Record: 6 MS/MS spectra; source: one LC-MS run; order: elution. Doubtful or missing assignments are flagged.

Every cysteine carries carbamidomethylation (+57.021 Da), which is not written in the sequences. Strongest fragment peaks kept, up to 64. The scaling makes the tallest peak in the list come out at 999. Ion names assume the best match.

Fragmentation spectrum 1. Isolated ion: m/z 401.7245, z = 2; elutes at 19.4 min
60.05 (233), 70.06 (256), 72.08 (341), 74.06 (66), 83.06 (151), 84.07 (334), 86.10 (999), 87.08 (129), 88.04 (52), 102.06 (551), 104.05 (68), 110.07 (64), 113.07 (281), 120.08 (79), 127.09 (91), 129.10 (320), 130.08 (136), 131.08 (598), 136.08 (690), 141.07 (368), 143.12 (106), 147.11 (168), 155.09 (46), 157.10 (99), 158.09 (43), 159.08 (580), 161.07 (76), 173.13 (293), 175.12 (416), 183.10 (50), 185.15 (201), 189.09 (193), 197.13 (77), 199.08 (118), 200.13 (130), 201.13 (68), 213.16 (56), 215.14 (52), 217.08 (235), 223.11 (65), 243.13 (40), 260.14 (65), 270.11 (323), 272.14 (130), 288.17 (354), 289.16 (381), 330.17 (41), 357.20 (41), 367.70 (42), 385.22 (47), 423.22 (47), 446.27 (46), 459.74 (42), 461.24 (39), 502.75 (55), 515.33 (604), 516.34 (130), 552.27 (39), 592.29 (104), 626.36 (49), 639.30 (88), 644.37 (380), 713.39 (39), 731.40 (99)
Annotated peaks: {"60.05": "imm. S", "86.10": "imm. L/I", "102.06": "imm. E", "131.08": "a(2)", "158.09": "y(1)-NH3", "159.08": "b(2)", "175.12": "y(1)", "270.11": "b(3)-H2O", "272.14": "y(2)-NH3", "289.16": "y(2)", "330.17": "internal SEL", "357.20": "y(6)-H2O++", "385.22": "y(3)-NH3", "515.33": "y(4)", "626.36": "y(5)-H2O", "644.37": "y(5)", "713.39": "y(6)-H2O", "731.40": "y(6)"}
Ranked matches:
  ASELINR (highly likely)
Calculated monoisotopic mass: 801.4345 Da
Precursor error: -0.0 ppm
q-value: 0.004

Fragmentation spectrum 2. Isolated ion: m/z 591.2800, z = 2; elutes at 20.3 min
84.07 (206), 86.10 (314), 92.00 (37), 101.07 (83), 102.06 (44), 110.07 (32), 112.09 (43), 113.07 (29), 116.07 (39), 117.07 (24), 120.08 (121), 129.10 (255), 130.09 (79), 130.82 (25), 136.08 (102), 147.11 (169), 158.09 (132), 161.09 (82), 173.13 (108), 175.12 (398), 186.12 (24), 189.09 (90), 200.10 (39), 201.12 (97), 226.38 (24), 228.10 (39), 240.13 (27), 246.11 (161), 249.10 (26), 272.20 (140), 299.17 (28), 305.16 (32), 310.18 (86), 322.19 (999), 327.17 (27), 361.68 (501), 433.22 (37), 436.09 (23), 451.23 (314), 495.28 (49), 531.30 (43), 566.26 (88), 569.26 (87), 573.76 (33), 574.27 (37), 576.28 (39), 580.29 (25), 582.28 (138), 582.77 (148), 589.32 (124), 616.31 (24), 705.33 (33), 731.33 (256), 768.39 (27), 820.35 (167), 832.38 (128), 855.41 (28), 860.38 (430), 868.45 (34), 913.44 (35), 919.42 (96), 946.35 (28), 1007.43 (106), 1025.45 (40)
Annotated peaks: {"102.06": "imm. E", "112.09": "imm. R-NH3", "117.07": "a(2)", "158.09": "y(1)-NH3", "173.13": "internal TV-CO", "175.12": "y(1)", "201.12": "internal TV", "228.10": "b(3)-H2O", "246.11": "b(3)", "305.16": "y(2)-NH3", "322.19": "y(2)", "327.17": "b(4)-H2O", "361.68": "y(5)++", "433.22": "y(3)-H2O", "451.23": "y(3)", "566.26": "y(4)", "582.28": "parent-H2O++", "582.77": "parent-NH3++", "616.31": "b(6)", "705.33": "y(5)-NH3", "731.33": "b(7)", "820.35": "y(6)-NH3", "832.38": "a(8)", "860.38": "b(8)", "919.42": "y(7)-NH3", "1007.43": "b(9)"}
Ranked matches:
  SGTVDRDEFR (highly likely)
Calculated monoisotopic mass: 1180.5473 Da
Precursor error: -1.5 ppm
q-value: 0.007

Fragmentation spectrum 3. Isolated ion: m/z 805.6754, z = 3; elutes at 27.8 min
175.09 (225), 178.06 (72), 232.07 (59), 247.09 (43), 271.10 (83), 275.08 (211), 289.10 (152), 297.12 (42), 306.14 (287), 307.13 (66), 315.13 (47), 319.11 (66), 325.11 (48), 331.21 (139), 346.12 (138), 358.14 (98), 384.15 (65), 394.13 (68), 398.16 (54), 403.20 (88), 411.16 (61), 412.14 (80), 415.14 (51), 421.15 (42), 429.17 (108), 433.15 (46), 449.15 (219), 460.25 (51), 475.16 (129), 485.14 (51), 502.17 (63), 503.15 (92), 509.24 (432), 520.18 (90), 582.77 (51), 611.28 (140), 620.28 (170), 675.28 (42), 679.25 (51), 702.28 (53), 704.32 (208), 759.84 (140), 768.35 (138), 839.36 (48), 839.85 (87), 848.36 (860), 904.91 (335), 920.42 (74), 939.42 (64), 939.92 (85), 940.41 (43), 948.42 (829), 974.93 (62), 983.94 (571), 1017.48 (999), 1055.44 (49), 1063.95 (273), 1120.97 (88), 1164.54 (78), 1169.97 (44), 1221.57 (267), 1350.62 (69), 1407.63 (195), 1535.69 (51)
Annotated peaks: none
Ranked matches: no peptide assigned

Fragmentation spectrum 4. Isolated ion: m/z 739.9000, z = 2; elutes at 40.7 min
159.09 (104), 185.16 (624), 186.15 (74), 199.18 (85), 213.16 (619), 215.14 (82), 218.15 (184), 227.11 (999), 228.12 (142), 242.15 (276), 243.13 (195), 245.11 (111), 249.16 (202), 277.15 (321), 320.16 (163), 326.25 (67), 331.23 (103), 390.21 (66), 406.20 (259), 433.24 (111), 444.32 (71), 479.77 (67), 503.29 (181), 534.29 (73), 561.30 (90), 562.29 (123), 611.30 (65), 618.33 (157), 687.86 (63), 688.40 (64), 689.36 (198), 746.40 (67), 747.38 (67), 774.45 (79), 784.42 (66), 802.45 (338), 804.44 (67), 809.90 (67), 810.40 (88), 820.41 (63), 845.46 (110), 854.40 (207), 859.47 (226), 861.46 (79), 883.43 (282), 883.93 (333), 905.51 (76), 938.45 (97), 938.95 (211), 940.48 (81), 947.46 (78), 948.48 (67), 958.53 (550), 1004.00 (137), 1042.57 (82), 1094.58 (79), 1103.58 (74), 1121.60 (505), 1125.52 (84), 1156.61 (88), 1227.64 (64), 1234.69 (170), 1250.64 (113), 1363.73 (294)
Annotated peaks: {"242.15": "internal AIG", "320.16": "internal GVY", "390.21": "b(4)", "406.20": "internal YLE", "433.24": "internal IGVY", "479.77": "b(10)++", "561.30": "b(11)++", "618.33": "b(6)", "689.36": "b(7)", "774.45": "a(8)", "784.42": "b(8)-H2O", "802.45": "b(8)", "859.47": "b(9)", "958.53": "b(10)", "1103.58": "b(11)-H2O", "1121.60": "b(11)", "1234.69": "b(12)", "1363.73": "b(13)"}
Ranked matches:
  GGKFLDAIGVYLEP (highly likely)
Calculated monoisotopic mass: 1477.7817 Da
Precursor error: +2.5 ppm
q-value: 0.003

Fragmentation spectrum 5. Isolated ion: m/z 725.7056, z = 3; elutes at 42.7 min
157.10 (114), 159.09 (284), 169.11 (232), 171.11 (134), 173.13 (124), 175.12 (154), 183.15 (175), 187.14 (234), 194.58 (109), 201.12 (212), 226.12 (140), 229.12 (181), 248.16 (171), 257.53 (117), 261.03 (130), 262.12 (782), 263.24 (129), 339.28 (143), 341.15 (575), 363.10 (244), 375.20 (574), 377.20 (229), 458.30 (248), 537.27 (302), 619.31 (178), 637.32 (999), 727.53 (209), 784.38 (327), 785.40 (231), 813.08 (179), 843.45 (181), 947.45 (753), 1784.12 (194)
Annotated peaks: none
Ranked matches: none found

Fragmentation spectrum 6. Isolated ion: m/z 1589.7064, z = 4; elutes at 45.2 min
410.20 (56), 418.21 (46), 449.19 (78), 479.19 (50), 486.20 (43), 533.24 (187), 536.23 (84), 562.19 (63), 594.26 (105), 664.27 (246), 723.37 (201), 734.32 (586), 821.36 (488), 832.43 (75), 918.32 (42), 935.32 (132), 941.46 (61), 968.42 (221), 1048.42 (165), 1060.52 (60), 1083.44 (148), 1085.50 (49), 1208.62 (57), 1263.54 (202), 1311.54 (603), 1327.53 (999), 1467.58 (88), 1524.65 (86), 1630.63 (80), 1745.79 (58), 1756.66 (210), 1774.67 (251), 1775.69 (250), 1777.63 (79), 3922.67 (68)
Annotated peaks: none
Ranked matches: no confident match

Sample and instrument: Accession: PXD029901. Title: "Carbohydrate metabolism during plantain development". Organism(s): Musa AAB Group. Fruit pulp proteomes of two plantain banana cultivars were followed from bunch emergence to maturity to study starch and sugar synthesis and breakdown. Five plants per cultivar were sampled repeatedly, one fruit per plant, at successive weeks after bunch emergence (6 to 12 weeks analysed by proteomics), combined with metabolite quantification and flux modelling. Proteins were proteolysed with trypsin. Run on Q Exactive.